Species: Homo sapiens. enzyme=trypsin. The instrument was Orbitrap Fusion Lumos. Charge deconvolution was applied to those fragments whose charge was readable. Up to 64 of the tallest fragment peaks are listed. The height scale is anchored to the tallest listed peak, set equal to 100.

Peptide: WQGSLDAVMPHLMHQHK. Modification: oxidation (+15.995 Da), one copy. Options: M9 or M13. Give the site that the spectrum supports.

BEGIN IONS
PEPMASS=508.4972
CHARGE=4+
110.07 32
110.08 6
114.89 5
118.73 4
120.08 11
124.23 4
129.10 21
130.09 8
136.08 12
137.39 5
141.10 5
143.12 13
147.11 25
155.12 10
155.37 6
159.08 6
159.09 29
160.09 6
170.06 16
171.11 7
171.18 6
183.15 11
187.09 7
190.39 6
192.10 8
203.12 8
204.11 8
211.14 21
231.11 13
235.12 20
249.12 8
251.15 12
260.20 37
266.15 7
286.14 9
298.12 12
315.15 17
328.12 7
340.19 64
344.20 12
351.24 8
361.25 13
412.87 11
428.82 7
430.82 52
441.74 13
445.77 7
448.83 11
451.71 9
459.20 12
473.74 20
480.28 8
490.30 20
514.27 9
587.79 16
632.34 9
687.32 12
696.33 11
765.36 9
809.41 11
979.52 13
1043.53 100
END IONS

Site = M13; peptide = WQGSLDAVMPHLM[Oxidation]HQHK. Judged by y7^2 at 473.74, y6 at 809.41 and y8 at 1043.53, the fit is to M13 and not to M9.

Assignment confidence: 98%
Fragment assignments:
mz,ion
110.07,imm. H
129.10,y1-H2O
130.09,y1-NH3
147.11,y1
159.09,imm. W
286.14,int DAV
298.12,b2-NH3
315.15,b2
441.74,y7-CH4SO^2
459.20,b4
473.74,y7^2
587.79,y9^2
632.34,y5-CH4SO
687.32,b6
696.33,y5
809.41,y6
1043.53,y8